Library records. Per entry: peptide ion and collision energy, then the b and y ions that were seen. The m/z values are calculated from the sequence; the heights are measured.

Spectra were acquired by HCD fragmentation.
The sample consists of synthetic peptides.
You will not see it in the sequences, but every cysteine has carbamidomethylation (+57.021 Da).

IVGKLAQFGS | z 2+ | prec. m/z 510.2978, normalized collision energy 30
106.050(730) y1
163.071(730) y2
213.160(210) b2
270.181(130) b3
310.140(520) y3
355.732(160) b7 2+
398.276(200) b4
438.198(160) y4
457.777(50) b9 2+
509.235(120) y5
511.360(210) b5
582.397(280) b6
710.456(1000) b7
807.436(140) y8
857.524(380) b8
906.504(240) y9
914.546(120) b9

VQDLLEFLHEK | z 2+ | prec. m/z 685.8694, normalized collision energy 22
147.113(80) y1
228.134(830) b2
276.155(170) y2
343.161(490) b3
413.214(260) y3
456.245(290) b4
514.792(10) y8 2+
526.298(170) y4
569.329(180) b5
572.306(150) y9 2+
612.817(10) b10 2+
636.335(420) y10 2+
673.367(320) y5
698.372(100) b6
802.409(510) y6
845.440(70) b7
915.493(500) y7
958.524(70) b8
1028.578(220) y8
1095.583(100) b9
1143.604(1000) y9
1224.626(60) b10
1271.663(20) y10

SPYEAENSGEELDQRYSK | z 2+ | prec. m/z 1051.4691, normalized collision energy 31
147.113(45) y1
185.092(373) b2
234.145(60) y2
348.155(373) b3
397.208(134) y3
477.198(627) b4
548.235(343) b5
553.309(90) y4
677.278(224) b6
681.368(1000) y5
713.334(45) y12 2+
791.321(90) b7
796.395(224) y6
813.374(149) y14 2+
877.895(134) y15 2+
909.479(179) y7
959.427(134) y16 2+
978.416(45) b17 2+
1007.953(119) y17 2+
1038.521(209) y8
1064.417(45) b10
1167.564(90) y9
1193.459(30) b11
1224.585(373) y10
1311.618(313) y11
1421.570(60) b13
1425.661(448) y12
1554.703(284) y13
1625.740(313) y14
1754.783(134) y15
1917.846(75) y16

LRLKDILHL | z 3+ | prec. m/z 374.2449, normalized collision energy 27
132.102(263) y1
256.189(71) b4 2+
269.161(828) y2
270.192(515) b2
313.703(424) b5 2+
369.729(71) y6 2+
370.245(172) b6 2+
382.245(515) y3
383.277(151) b3
426.271(121) y7 2+
426.787(121) b7 2+
495.316(1000) b8 2+
504.322(192) y8 2+
511.371(263) b4
610.356(465) y5
626.398(344) b5
738.451(30) y6
739.482(252) b6
852.567(162) b7

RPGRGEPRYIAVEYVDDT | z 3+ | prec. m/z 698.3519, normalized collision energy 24
120.066(412) y1
235.092(412) y2
254.161(353) b2
327.178(1000) b6 2+
350.119(176) y3
627.347(235) b11 2+
653.348(118) b6
676.881(294) b12 2+
741.402(706) b13 2+
822.934(1000) b14 2+
872.468(1000) b15 2+
920.447(588) y16 2+
929.982(882) b16 2+
968.974(235) y17 2+
987.495(412) b17 2+
1440.701(176) y12

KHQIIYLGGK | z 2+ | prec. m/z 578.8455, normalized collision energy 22
261.156(20) y3
266.161(60) b2
374.240(10) y4
394.220(20) b3
507.304(10) b4
514.798(1000) y9 2+
537.303(30) y5
620.388(20) b5
650.387(20) y6
763.471(40) y7
891.530(100) y8
896.535(20) b7
1028.589(60) y9

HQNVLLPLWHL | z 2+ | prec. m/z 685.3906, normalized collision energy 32
266.125(430) b2
269.161(1000) y2
353.206(60) b6 2+
380.168(120) b3
455.240(260) y3
479.236(260) b4
592.320(230) b5
619.843(120) b10 2+
665.377(580) y5
705.404(620) b6
778.461(160) y6
891.545(100) y7
915.541(310) b8
1101.620(320) b9
1104.656(230) y9

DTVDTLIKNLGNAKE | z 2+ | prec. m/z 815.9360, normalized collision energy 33
148.060(30) y1
217.082(1000) b2
276.155(730) y2
316.150(350) b3
347.193(220) y3
431.177(260) b4
437.243(20) y8 2+
461.235(90) y4
493.785(40) y9 2+
518.257(280) y5
532.225(400) b5
550.327(30) y10 2+
600.851(170) y11 2+
631.341(150) y6
645.309(210) b6
658.364(130) y12 2+
678.362(20) b13 2+
707.899(110) y13 2+
745.384(260) y7
758.393(110) b7
873.479(460) y8
986.563(350) y9
1000.531(60) b9
1099.647(150) y10
1113.615(50) b10
1170.636(30) b11
1200.695(120) y11
1284.679(40) b12
1315.722(200) y12
1355.717(50) b13
1414.790(40) y13